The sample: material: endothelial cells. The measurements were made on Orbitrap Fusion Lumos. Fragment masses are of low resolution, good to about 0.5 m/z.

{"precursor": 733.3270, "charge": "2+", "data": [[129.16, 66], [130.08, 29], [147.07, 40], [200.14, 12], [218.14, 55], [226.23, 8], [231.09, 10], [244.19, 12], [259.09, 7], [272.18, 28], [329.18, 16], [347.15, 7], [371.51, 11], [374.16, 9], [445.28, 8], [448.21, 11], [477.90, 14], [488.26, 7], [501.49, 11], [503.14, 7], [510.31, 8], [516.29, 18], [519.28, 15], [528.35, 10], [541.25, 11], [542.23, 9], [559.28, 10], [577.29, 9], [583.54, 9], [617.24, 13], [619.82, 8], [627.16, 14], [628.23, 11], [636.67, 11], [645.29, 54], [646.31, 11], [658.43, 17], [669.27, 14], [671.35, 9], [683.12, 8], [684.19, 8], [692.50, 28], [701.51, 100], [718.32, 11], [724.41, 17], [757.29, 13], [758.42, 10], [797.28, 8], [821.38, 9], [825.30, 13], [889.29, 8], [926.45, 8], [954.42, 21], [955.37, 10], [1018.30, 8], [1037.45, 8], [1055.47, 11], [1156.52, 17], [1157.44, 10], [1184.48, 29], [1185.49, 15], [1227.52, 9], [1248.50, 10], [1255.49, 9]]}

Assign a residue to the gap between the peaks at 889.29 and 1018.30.
The observed gap, 129.01, agrees with the residue mass of glutamate (E), 129.04.

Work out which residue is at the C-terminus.
Lysine, i.e. K.

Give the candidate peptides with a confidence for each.
ERTEEPM[Oxidation]ETEAK (99%)

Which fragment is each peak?
129.16,y1-H2O
218.14,y2
645.29,b5
147.07,y1
516.29,b4
329.18,y3-H2O
617.24,a5
200.14,y2-H2O
448.21,y4
646.31,b5 isotope
1248.50,b10
559.28,y5-H2O
577.29,y5
821.38,y7
889.29,b7
445.28,b7++
1018.30,b8
347.15,y3
488.26,a4

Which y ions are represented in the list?
y1, y2, y3, y4, y5 and y7.

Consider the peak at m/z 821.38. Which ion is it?
It is y7 at m/z 821.38: the last 7 residues (PMETEAK), charge 1+.

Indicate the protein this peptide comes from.
Chromodomain-helicase-DNA-binding protein 4 (Chd4, Q6PDQ2), residues 1628 to 1639.

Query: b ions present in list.
b4, b5, b7, b8 and b10.